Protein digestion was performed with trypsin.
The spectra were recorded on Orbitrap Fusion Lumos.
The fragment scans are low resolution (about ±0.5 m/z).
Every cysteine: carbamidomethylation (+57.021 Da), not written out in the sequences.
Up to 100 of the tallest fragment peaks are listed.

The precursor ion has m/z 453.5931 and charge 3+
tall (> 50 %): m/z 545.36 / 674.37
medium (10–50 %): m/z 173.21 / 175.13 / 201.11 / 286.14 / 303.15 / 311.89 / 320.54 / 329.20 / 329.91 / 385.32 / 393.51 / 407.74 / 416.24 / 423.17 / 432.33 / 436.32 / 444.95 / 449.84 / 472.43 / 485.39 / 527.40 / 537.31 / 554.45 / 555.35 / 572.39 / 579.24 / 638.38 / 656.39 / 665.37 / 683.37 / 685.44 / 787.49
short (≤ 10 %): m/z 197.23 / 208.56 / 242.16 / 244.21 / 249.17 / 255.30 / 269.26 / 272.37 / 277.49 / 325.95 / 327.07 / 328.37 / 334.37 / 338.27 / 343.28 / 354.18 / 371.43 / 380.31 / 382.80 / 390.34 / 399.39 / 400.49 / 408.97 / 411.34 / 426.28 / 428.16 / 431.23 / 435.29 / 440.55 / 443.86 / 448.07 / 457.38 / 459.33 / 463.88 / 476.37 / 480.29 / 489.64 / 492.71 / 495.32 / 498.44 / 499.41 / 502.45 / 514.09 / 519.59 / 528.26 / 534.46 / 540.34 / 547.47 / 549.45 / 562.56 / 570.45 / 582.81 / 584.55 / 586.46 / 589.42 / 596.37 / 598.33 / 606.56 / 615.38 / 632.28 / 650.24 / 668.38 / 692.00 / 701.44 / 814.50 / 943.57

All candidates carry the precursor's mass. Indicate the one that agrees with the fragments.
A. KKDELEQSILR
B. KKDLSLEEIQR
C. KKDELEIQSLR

Answer: B, KKDLSLEEIQR. Ion types: b and y; matched: 5 for A, 16 for B and 3 for C.

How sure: 0.99
Explained peaks:
* 175.13 = y1
* 286.14 = y2-NH3
* 303.15 = y2
* 343.28 = b6^2
* 407.74 = b7^2
* 416.24 = y3
* 457.38 = a4
* 472.43 = b8^2
* 485.39 = b4 or y8-H2O^2
* 545.36 = y4
* 572.39 = b5
* 674.37 = y5
* 685.44 = b6
* 787.49 = y6
* 814.50 = b7
* 943.57 = b8